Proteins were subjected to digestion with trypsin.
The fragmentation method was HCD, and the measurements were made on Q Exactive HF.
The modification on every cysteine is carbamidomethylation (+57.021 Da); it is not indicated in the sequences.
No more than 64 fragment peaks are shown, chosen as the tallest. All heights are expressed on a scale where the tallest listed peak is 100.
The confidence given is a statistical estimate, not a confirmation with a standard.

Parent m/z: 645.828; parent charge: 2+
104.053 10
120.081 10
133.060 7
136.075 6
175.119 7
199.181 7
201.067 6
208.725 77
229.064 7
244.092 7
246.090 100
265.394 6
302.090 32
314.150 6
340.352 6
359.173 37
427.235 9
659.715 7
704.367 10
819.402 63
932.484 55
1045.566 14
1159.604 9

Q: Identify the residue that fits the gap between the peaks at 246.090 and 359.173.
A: The spacing comes out at 113.083. That corresponds to leucine or isoleucine (L/I), residue mass 113.084.

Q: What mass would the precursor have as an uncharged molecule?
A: (m/z − 1.00728) × 2 = 1289.641 Da.

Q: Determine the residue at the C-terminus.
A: Arginine, written R.

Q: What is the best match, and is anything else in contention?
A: MNIIDELTWR - confident, 99%

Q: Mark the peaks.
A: {"y(1)": 175.119, "y(5)": 704.367, "y(6)": 819.402, "y(7)": 932.484, "y(8)": 1045.566, "y(9)": 1159.604, "b(2)": 246.090, "b(3)": 359.173, "b(2)-17": 229.064, "Imm-M": 104.053}

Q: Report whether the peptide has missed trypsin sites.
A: None present.